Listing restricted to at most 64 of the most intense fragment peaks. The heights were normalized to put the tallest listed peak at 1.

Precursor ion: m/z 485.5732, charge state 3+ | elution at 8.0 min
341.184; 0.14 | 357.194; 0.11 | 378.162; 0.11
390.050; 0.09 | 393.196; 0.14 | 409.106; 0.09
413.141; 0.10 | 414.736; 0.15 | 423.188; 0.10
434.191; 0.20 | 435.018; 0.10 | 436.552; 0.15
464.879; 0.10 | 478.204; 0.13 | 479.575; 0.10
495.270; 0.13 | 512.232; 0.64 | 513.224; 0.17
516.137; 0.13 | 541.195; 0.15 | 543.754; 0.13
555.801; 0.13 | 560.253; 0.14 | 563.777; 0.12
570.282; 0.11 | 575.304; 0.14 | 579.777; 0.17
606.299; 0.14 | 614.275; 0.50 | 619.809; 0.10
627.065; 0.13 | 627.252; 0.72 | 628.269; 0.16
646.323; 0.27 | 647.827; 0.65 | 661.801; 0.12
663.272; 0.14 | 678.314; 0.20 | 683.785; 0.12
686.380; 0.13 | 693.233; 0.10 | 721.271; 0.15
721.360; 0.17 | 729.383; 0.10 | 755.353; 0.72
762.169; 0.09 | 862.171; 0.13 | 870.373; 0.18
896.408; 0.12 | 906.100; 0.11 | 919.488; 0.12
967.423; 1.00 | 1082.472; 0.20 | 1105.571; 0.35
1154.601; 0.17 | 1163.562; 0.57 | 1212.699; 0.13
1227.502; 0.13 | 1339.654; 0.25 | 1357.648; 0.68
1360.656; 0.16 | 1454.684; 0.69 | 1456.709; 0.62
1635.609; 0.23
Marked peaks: 357.194 -> b3-H2O | 414.736 -> b7^2 | 479.575 -> precursor-H2O^3 | 512.232 -> y4 | 614.275 -> y10^2 | 627.252 -> y5 | 646.323 -> y11-CH4SO^2 | 678.314 -> y11^2 | 755.353 -> y6 | 870.373 -> y7 | 967.423 -> y8
Sequence: VKM[Oxidation]LPDKDCRYA
P(correct): 0.99
Competing matches: none found
Mods: oxidation on M3
Chemical formula: C62H103N17O19S2
Theoretical neutral mass: 1453.7058 Da
Precursor error: -5.5 ppm
Share of listed intensity explained: 32%
Bond coverage: 7 of 11
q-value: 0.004
Source protein: Cofilin-1 (Cfl1, P18760)
Residues: 72-83
Taxon: Mus musculus
Stretches of unproven order: M3-L4, C9-A12

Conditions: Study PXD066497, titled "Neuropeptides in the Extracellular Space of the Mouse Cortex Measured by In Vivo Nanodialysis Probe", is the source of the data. Sample origin: Mus musculus. The peptides went into the measurement without being digested by a protease. Analysis was carried out on timsTOF Pro.